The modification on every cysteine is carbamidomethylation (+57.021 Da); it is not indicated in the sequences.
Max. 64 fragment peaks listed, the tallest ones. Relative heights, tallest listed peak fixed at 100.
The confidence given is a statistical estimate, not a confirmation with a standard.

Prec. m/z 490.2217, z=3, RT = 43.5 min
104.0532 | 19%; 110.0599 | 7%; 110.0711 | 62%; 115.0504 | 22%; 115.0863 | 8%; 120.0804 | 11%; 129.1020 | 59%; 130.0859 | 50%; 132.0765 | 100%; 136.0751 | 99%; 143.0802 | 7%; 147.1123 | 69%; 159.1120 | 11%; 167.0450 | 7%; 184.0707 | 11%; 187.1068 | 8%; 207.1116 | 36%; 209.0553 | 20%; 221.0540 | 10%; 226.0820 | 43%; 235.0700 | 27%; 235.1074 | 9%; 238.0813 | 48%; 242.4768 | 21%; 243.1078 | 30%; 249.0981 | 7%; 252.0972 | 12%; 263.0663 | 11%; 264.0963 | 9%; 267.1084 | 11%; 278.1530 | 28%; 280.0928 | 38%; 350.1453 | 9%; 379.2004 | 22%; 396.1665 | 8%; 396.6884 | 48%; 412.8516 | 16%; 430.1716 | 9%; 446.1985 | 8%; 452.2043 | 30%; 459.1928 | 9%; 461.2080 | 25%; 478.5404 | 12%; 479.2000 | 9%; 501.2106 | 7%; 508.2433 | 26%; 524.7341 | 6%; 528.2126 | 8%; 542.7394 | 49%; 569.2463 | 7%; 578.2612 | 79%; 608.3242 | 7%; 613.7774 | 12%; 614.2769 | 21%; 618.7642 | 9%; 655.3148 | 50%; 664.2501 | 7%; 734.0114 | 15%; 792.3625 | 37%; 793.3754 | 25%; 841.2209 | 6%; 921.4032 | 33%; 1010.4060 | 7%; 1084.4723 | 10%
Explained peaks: y1 +K 147.1123, y2 +M 278.1530, y3 +T 379.2004, y4 +E 508.2433, y5 +F 655.3148, y6 +H 792.3625, y6^2 396.6884, y7 +E 921.4032, y7^2 461.2080, y8 +Y 1084.4723, y8^2 542.7394, y9^2 +A 578.2612, y10^2 +A 613.7774, b2 +NQ 243.1078, y1-H2O 129.1020, y1-NH3 130.0859, y7-H2O^2 452.2043, y9-H2O^2 569.2463, b2-NH3 226.0820, int. AA-CO 115.0863, int. AA 143.0802, int. AY-CO 207.1116, int. AY 235.1074, int. EH-H2O 249.0981, int. EH 267.1084, int. YEH 430.1716, int. AYEH 501.2106, imm. M 104.0532, imm. H 110.0711, imm. F 120.0804, imm. Y 136.0751
Match: NQAAYEHFETMK (99%)
Precursor mass error: -1.4 ppm; Share of listed intensity explained: 65%; Backbone bonds with an ion: 10 of 11

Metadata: This sample is of Homo sapiens origin. Sample conditions: strain: HCA2-hTert; material: primary fibroblasts; genotype: ATG7 knockout; treatment: heavy SILAC labeling (13C6 Arg, 13C6 Lys); time: 6 days of labeling; medium: SILAC MEM with 15% dialyzed FBS; setting: confluent quiescent culture. Fragmentation used: HCD.